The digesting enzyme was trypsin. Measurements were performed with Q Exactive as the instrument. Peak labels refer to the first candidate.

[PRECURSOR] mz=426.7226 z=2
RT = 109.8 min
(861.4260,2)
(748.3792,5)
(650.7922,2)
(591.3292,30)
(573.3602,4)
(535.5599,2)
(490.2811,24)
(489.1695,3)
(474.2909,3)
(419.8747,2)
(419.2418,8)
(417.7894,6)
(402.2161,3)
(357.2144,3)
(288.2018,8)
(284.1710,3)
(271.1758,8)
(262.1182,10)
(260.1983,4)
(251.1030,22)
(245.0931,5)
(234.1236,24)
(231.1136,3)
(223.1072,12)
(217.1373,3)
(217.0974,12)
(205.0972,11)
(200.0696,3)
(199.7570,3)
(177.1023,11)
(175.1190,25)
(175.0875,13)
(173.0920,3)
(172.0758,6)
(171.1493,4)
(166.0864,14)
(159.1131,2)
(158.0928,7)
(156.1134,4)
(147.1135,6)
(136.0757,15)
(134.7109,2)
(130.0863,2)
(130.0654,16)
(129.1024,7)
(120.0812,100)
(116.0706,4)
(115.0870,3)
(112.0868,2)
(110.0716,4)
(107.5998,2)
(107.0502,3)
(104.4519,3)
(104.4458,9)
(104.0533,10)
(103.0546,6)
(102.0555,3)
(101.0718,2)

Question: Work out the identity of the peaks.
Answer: 175.1190 is y1, 288.2018 is y2, 419.2418 is y3, 490.2811 is y4, 591.3292 is y5, 262.1182 is b2, 158.0928 is y1-17, 271.1758 is y2-17, 402.2161 is y3-17, 245.0931 is b2-17, 234.1236 is a2, 173.0920 is internal-TA, 104.0533 is M immonium, 112.0868 is R-17 immonium, 120.0812 is F immonium

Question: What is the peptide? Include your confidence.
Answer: NFTAMLR
Chance of being right: 99%

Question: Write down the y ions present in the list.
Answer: y1, y2, y3, y4 and y5.

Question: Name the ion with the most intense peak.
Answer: What appears at m/z 120.0812 is F immonium, namely the immonium ion of phenylalanine.

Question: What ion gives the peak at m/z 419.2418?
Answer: At m/z 419.2418: y3, corresponding to the last 3 residues (MLR), charge 1+.